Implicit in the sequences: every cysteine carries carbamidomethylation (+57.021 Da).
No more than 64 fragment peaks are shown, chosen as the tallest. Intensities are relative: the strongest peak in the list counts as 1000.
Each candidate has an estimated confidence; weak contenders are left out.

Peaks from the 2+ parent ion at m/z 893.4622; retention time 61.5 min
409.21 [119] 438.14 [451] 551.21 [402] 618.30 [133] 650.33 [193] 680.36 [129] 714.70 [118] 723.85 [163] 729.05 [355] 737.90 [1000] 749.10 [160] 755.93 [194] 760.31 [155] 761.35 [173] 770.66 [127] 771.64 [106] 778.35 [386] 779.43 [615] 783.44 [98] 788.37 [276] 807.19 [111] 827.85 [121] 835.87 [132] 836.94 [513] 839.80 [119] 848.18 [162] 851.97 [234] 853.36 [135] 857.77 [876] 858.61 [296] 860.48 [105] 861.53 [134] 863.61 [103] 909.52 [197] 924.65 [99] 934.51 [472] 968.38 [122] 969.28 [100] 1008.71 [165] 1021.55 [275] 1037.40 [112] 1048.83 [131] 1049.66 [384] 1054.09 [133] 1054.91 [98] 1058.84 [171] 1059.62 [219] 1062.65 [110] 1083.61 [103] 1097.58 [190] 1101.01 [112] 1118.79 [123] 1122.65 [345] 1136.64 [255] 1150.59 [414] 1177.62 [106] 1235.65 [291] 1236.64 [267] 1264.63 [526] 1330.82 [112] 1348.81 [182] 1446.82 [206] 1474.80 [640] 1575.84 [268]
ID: IPTPLNT(fo)SGVQVICMK (60%) / IPTPLNTS(fo)GVQVICMK (25%) / something unlisted (15%)
The site of the modification is ambiguous.
Matched peaks (top candidate): 409.21 -> b4; 438.14 -> y3; 551.21 -> y4; 618.30 -> b6-H2O; 650.33 -> y5; 729.05 -> y13-H2O 2+; 737.90 -> y13 2+; 761.35 -> y6-NH3; 778.35 -> y6; 779.43 -> y14-H2O 2+; 788.37 -> y14 2+; 836.94 -> y15 2+; 860.48 -> y7-NH3; 909.52 -> b9; 934.51 -> y8; 1008.71 -> b10; 1021.55 -> y9; 1136.64 -> b11; 1150.59 -> y10; 1235.65 -> b12; 1236.64 -> b12 iso1; 1264.63 -> y11; 1330.82 -> b13-H2O; 1348.81 -> b13; 1474.80 -> y13; 1575.84 -> y14

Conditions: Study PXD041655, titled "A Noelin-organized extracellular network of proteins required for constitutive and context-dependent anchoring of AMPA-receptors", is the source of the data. Species in the dataset: Mus musculus and Rattus norvegicus. Sample conditions: method: Orbitrap Elite, nanoLC-MS/MS, CID top-10, positive; genotype: wild type; treatment: affinity purification with anti-GluA1-4 antibody mix. The digesting enzyme was trypsin. Ion dissociation was performed by CID. Fragment masses are of low resolution, good to about 0.5 m/z.